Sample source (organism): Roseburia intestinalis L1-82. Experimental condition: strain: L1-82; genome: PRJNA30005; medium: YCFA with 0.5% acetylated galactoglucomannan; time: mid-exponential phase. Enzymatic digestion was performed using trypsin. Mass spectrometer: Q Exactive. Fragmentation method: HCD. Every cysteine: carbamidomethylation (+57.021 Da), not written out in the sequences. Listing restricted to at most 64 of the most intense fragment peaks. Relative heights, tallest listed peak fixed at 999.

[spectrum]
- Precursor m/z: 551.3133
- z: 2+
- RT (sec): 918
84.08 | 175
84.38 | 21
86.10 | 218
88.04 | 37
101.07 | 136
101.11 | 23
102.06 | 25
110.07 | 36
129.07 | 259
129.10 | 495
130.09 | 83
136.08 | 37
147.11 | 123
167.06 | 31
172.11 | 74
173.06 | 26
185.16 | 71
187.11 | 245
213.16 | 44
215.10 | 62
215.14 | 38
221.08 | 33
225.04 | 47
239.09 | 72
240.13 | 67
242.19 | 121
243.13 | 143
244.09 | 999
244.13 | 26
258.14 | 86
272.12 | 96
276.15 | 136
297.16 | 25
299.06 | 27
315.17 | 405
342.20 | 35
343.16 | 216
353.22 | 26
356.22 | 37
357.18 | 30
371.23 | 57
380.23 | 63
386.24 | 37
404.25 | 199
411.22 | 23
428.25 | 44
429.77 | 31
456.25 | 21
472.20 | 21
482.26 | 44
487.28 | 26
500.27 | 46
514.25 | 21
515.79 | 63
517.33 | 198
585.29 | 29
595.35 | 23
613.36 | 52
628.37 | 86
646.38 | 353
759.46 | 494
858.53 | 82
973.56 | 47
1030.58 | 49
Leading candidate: AGDVIEIKEK [0.99]
Mods: none | Theoretical neutral mass: 1100.6077 Da | Error: +3.9 ppm | Intensity explained: 89% | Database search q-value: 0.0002 | Protein: Small ribosomal subunit protein uS4 (rpsD, C7GCX6) | Measured neutral mass: 1100.612 Da
Matched peaks: immonium K-NH3 (84.08); immonium L/I (86.10); immonium D (88.04); a2 (101.07); immonium K (101.11); immonium E (102.06); b2 (129.07); y1-H2O (129.10); y1-NH3 (130.09); y1 (147.11); int GD (173.06); int VI-CO (185.16); int DV-CO (187.11); int VI (213.16); int DV (215.10); int IE-CO (215.14); int IK (242.19); int IE (243.13); b3 (244.09); y2-H2O (258.14); int GDV (272.12); y2 (276.15); a4 (315.17); int VIE (342.20); b4 (343.16); int IEI (356.22); y6-H2O++ (371.23); y6++ (380.23); y3-H2O (386.24); y3 (404.25); a5 (428.25); y7++ (429.77); b5 (456.25); y8++ (487.28); int EIKE (500.27); y9++ (515.79); y4 (517.33); b6 (585.29); y5-H2O (628.37); y5 (646.38); y6 (759.46); y7 (858.53); y8 (973.56); y9 (1030.58)